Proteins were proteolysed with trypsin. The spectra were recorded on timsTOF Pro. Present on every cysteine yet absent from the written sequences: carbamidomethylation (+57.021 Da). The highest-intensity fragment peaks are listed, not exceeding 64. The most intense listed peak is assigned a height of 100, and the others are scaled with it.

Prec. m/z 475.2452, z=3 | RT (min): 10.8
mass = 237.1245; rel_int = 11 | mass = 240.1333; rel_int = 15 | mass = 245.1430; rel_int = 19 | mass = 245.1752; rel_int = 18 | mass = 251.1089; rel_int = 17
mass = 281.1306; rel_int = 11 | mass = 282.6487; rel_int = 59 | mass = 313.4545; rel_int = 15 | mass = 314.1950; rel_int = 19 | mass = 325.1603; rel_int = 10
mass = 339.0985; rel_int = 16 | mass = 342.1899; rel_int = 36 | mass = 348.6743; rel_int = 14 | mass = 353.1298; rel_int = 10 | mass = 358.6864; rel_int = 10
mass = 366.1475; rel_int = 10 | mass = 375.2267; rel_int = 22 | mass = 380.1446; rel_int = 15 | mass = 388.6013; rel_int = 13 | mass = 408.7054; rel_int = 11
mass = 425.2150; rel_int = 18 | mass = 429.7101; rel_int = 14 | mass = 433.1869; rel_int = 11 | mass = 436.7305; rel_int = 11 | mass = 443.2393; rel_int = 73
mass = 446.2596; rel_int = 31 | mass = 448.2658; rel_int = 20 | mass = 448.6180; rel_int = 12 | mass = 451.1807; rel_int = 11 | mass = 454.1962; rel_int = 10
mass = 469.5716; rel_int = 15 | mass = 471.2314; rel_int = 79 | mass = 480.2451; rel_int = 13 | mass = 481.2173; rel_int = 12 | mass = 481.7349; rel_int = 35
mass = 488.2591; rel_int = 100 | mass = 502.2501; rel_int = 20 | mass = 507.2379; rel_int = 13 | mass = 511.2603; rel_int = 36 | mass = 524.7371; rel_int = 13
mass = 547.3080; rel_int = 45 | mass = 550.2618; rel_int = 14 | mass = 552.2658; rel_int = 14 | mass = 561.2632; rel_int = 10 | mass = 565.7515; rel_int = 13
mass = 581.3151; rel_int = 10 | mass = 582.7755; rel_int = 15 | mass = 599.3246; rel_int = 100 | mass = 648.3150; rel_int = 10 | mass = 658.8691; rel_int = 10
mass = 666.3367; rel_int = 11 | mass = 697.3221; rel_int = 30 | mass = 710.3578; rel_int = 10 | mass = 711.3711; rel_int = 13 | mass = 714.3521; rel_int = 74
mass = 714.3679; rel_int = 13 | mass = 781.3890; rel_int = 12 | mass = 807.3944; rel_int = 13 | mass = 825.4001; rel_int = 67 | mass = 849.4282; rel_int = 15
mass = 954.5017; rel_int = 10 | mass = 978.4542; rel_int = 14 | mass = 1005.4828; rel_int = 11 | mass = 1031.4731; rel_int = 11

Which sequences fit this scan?
RANEKDYTAIDK (0.99)

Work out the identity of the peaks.
ion	m/z
y3	375.2267
y4	446.2596
y5	547.3080
y7	825.4001
b3	342.1899
b4	471.2314
b5	599.3246
b6	714.3521
b8	978.4542
y7-H2O	807.3944
b3-NH3	325.1603
b5-H2O	581.3151
b6-NH3	697.3221
b6-H2O++	348.6743
b8-NH3++	481.2173
a3	314.1950
p-NH3+++	469.5716
internal-DYT	380.1446
internal-DYTA	451.1807

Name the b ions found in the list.
b3, b4, b5, b6 and b8.

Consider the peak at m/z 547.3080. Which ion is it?
The ion at m/z 547.3080 is y5, corresponding to the last 5 residues (TAIDK), charge 1+.

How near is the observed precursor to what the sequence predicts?
The calculated m/z comes out at 475.2440, for an error of +2.4 ppm.